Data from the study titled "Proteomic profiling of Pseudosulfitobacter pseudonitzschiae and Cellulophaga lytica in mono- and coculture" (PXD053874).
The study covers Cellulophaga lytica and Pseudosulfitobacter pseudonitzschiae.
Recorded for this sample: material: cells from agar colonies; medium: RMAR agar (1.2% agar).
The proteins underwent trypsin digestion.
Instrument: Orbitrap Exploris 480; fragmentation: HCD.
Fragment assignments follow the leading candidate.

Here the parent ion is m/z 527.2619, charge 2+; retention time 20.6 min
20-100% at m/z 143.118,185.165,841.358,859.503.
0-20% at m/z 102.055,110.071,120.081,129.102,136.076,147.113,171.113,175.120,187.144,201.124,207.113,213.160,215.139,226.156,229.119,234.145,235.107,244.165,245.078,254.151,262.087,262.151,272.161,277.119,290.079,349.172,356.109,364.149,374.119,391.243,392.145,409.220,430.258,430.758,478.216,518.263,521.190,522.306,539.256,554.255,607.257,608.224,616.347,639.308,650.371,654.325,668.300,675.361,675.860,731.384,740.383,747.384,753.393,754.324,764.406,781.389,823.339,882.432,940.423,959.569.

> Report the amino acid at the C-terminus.
K (lysine).

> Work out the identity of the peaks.
147.113 y1+ +K, 234.145 y2+ +S, 349.172 y3+ +D, 478.216 y4+ +E, 607.257 y5+ +E, 754.324 y6+ +F, 841.358 y7+ +S, 940.423 y8+ +V, 213.160 b2+ +LV, 129.102 y1-H2O+, 823.339 y7-H2O+, 185.165 a2+, 356.109 int EED-H2O, 364.149 int SFE, 374.119 int EED, 521.190 int FEED, 102.055 imm(E), 120.081 imm(F)

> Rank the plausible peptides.
* LVSFEEDSK - very high

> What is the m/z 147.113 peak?
Ion y1+ is the peak at m/z 147.113: the last residue (K), charge 1+.

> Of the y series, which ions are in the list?
y1, y2, y3, y4, y5, y6, y7 and y8.